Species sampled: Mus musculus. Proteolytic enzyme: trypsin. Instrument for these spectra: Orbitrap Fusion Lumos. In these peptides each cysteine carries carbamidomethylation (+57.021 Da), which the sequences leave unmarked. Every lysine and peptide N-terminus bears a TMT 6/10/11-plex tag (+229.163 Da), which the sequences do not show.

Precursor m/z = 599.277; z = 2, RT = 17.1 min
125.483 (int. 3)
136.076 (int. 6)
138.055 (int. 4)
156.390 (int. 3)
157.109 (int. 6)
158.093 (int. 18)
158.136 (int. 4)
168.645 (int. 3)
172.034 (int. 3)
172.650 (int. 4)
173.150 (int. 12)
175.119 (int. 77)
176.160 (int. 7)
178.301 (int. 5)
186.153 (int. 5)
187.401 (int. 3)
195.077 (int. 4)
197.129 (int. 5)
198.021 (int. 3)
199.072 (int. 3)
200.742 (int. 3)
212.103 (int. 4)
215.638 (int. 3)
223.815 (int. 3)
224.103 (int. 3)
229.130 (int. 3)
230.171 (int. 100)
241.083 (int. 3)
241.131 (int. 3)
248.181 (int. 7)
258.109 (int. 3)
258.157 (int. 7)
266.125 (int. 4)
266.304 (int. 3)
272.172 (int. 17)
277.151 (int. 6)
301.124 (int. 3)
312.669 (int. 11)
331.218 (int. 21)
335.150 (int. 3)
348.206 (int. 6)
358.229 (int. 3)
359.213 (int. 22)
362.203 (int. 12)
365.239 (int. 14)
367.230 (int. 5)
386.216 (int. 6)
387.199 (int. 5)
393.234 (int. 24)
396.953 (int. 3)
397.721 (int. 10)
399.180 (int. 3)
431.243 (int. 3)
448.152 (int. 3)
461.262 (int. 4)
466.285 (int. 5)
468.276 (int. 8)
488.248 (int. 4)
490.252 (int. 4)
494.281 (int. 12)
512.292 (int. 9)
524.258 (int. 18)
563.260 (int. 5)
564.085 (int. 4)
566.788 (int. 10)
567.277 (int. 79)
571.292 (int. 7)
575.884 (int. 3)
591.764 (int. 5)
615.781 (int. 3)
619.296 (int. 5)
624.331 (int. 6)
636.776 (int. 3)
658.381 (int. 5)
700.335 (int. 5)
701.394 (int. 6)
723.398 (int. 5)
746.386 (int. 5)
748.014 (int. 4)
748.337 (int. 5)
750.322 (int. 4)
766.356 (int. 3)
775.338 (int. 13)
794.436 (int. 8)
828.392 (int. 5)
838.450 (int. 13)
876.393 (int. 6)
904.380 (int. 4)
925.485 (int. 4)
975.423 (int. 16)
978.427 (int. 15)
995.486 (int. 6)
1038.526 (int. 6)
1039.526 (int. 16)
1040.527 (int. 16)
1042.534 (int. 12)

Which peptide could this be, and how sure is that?
EMEEQM[+15.9949]R
Certainty: 0.99

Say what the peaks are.
175.119 y1 | 359.213 b1 | 490.252 b2 | 619.296 b3 | 748.337 b4 | 876.393 b5 | 157.109 y1-H2O | 158.093 y1-NH3 | 258.157 y2-CH4SO | 386.216 y3-CH4SO | 775.338 y6-CH4SO | 331.218 a1 | 567.277 precursor-CH4SO(2+) | 230.171 cleaved tag

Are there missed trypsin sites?
The peptide contains none.

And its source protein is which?
Splicing factor, proline- and glutamine-rich (Sfpq, Q8VIJ6), residues 576 to 582.